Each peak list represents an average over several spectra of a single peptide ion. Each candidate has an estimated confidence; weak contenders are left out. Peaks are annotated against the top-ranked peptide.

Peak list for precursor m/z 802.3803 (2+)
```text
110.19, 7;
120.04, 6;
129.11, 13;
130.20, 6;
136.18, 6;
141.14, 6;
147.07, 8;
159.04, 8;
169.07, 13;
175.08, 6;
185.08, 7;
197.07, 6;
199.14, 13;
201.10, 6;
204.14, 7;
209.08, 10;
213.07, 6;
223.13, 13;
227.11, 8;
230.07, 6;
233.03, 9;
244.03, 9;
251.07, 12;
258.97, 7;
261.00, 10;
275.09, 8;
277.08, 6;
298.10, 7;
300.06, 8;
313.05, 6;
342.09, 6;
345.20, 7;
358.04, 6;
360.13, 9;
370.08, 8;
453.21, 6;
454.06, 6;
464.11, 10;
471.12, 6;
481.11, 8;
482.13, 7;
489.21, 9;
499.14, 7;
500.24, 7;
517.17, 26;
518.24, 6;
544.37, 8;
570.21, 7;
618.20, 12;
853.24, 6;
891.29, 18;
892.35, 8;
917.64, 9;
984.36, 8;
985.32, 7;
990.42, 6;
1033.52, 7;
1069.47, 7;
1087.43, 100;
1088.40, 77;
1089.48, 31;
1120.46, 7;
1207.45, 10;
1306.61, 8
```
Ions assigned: 175.08 is y_1 +R | 618.20 is y_6 | 891.29 is y_8 +SW | 990.42 is y_9 +V | 1087.43 is y_10 +P | 244.03 is b_3 +GEG | 500.24 is y_5-NH3 | 169.07 is b_2-H2O | 313.05 is b_4-H2O | 489.21 is a_6 | 517.17 is b_6 or y_5 | 892.35 is y_8 iso1 | 1088.40 is y_10 iso1
Top candidate: GEGSSVPVSWTPGMGR
Estimated probability: 0.90
Bond coverage: 6 of 15
Stretches of unproven order: G1-G3, S4-V6, S9-W10, T11-G15

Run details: The sample was taken from Zea mays. Which fragmentation method? HCD. Fragment masses are of low resolution, good to about 0.5 m/z.